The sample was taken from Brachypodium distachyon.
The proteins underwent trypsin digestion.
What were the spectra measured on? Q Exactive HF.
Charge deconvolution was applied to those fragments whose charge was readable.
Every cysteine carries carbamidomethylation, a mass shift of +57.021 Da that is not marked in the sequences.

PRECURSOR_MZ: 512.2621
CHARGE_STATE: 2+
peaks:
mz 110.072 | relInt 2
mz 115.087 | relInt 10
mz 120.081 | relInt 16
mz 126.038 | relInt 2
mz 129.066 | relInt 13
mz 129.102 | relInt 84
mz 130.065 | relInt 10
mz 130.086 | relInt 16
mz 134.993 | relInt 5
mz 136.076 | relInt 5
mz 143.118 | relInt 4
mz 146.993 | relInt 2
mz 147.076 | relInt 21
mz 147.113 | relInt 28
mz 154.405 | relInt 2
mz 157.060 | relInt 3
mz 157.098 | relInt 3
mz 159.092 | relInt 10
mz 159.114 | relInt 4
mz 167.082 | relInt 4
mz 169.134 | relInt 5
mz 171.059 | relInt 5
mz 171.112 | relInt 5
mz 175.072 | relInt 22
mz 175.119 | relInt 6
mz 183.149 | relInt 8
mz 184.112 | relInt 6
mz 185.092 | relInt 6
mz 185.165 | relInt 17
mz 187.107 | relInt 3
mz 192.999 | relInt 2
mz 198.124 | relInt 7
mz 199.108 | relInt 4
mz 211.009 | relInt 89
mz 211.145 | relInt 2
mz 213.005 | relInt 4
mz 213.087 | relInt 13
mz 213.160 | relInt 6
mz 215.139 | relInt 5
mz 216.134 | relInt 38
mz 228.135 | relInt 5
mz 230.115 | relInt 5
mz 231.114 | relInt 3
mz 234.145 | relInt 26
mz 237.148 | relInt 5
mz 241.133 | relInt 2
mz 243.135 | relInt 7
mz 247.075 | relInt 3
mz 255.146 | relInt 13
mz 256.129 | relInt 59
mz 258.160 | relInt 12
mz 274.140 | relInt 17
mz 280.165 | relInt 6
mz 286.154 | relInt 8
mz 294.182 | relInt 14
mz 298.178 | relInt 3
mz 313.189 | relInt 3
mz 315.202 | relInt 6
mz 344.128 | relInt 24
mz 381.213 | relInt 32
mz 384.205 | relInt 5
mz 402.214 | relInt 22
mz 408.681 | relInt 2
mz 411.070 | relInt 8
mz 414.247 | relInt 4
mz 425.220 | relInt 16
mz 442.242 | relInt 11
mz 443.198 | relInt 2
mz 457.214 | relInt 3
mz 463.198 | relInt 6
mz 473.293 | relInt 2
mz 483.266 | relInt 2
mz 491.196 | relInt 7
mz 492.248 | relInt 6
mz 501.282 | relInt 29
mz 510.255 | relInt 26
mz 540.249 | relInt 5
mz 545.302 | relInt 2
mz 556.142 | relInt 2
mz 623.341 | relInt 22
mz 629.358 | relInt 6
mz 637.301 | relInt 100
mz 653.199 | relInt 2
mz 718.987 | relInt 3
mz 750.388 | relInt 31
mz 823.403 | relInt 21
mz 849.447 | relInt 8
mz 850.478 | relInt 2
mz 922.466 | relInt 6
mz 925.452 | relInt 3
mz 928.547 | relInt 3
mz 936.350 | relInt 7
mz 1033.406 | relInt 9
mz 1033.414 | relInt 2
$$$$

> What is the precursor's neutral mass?
Multiplying (m/z − 1.00728) by 2 gives a neutral mass of 1022.510 Da.

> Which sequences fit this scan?
SSVLPDMFK
How sure: 99%

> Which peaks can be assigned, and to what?
- 120.081: imm. F
- 129.102: y1-H2O
- 130.086: y1-NH3
- 147.076: a2
- 147.113: y1
- 157.060: b2-H2O
- 175.072: b2
- 256.129: b3-H2O
- 274.140: b3
- 294.182: y2
- 344.128: int PDM
- 425.220: y3
- 457.214: int LPDM
- 491.196: int PDMF
- 540.249: y4
- 637.301: y5
- 750.388: y6
- 849.447: y7

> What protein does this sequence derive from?
Aconitate hydratase (LOC100842898, I1HA00), residues 701 to 709 (not unique: other genes encoding it, 1).

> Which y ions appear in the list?
y1, y2, y3, y4, y5, y6 and y7.

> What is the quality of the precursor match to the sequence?
The error is -1.0 ppm, given a calculated m/z of 512.2626.